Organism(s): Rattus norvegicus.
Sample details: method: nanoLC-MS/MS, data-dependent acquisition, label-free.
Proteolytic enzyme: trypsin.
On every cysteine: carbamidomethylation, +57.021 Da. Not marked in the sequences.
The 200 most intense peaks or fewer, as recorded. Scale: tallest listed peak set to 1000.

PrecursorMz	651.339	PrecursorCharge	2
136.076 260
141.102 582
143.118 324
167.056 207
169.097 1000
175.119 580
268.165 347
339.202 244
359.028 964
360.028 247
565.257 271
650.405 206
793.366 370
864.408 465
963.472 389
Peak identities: internal PA (169.097) | internal PA-CO (141.102) | y1 (175.119) | y8 (864.408) | y9 (963.472) | y7 (793.366) | b3 (268.165) | a2 (143.118) | y5 (565.257) | b4 (339.202)
Match: AVPAVALDSSTDR
Certainty: 98%
Mods: none
Elemental formula: C54H92N16O21
Explained intensity: 71%
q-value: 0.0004
Termini: one end was not made by the enzyme
Residues whose order the peaks leave open: A1-P3, L7-D8, S9-D12